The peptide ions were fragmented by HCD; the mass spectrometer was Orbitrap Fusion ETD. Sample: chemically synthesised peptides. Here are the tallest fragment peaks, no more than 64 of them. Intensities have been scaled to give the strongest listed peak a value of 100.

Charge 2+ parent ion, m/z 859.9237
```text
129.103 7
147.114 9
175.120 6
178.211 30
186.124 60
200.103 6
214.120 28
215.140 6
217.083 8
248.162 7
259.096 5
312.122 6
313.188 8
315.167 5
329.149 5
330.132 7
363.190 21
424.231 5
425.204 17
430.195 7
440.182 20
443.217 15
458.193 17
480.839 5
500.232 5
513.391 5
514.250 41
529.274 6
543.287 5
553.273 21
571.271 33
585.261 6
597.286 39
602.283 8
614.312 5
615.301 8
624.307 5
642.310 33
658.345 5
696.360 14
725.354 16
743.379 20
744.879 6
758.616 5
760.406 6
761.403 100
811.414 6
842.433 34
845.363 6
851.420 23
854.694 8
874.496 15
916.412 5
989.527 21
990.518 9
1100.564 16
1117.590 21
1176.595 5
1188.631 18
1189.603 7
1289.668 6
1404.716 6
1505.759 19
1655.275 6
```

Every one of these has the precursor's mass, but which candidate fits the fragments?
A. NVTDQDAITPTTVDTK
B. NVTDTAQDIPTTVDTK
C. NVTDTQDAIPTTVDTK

Candidate B, NVTDTAQDIPTTVDTK. Matching b and y ions: 10 for A, 16 for B and 13 for C.

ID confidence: high
Ion assignments:
y7	761.403
a2	186.124
internal PTTVD	514.250
b2	214.120
prec-NH3 2+	851.420
y9	989.527
y10	1117.590
y3	363.190
y14	1505.759
y11	1188.631
y10-NH3	1100.564
y8	874.496
y9 M+1	990.518
y1	147.114
b6	602.283
internal TD	217.083
internal PTTVDT	615.301
y2	248.162
y1-H2O	129.103
b4	430.195
b8	845.363
b6-NH3	585.261
y13	1404.716
y14-NH3 2+	744.879
internal AQ	200.103
y12	1289.668
b3	315.167